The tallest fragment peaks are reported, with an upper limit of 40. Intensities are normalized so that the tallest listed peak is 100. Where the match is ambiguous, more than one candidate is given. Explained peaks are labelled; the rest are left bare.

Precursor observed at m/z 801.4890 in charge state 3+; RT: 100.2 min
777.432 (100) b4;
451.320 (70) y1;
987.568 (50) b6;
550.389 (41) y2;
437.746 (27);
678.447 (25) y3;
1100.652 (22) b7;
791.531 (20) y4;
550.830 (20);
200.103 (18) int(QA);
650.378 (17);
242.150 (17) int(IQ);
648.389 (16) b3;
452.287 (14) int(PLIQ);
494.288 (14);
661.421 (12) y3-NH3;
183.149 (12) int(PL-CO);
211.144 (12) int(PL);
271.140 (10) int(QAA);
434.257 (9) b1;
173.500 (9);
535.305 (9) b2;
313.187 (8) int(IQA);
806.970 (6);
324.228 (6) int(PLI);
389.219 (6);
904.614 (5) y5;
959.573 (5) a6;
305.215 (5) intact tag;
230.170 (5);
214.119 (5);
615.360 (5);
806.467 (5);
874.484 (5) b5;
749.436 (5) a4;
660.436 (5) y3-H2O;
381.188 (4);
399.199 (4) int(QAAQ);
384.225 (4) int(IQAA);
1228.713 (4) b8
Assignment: [TMTpro]-ETLEPLIQAAQLLQVK[TMTpro]
Certainty: 99%
Molecular formula: C97[13C]14H190N22[15N]4O31; Calculated mass: 2401.4441 Da; Mass error: +0.4 ppm; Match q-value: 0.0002; Protein match: Unconventional myosin-Va (Myo5a, Q9QYF3)

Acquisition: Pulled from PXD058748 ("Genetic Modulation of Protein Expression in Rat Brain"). The sample was taken from Rattus norvegicus. The sample: material: whole brain. The digest was prepared with trypsin. The fragmentation method was HCD, and the measurements were made on Orbitrap Fusion.